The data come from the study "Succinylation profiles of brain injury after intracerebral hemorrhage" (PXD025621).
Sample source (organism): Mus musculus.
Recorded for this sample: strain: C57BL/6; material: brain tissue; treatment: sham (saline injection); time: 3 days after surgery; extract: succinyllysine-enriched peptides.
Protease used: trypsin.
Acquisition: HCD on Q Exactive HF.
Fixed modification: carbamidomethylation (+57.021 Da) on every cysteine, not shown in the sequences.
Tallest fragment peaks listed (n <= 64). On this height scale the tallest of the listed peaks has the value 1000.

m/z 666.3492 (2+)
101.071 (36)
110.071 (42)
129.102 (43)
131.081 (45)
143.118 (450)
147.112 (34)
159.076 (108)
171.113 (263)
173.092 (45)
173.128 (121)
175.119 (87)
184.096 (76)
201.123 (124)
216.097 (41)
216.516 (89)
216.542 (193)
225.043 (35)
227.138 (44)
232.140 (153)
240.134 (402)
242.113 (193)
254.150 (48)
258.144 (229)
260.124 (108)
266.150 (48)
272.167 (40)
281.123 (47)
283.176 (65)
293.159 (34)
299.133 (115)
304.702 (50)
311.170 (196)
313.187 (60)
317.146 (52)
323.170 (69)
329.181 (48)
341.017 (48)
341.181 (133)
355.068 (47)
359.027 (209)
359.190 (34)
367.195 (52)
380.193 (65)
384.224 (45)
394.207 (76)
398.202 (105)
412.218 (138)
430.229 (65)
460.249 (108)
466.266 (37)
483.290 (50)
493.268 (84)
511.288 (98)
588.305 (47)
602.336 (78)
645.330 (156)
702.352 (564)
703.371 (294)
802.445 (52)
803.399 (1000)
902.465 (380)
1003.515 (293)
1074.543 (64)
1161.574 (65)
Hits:
1. GLSATVTGGQK[+100.0160]GR, 99%
Modified residues: succinylation on K11 | Formula: C54H94N18O21 | Mass error: -0.2 ppm | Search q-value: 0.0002 | Source protein: Myelin proteolipid protein (Plp1, P60202) | Location: 112-124 | Observed mass: 1330.684 Da
Interpreted peaks: 175.119 -> y1, 232.140 -> y2, 460.249 -> y3, 588.305 -> y4, 645.330 -> y5, 702.352 -> y6, 803.399 -> y7, 902.465 -> y8, 1003.515 -> y9, 1074.543 -> y10, 1161.574 -> y11, 171.113 -> b2, 258.144 -> b3, 329.181 -> b4, 430.229 -> b5, 240.134 -> b3-H2O, 311.170 -> b4-H2O, 412.218 -> b5-H2O, 511.288 -> b6-H2O, 143.118 -> a2, 131.081 -> internal-SA-CO, 159.076 -> internal-SA, 173.092 -> internal-AT, 173.128 -> internal-LS-CO, 201.123 -> internal-LS, 216.097 -> internal-TGG, 242.113 -> internal-SAT-H2O, 260.124 -> internal-SAT, 359.190 -> internal-SATV, 101.071 -> Q immonium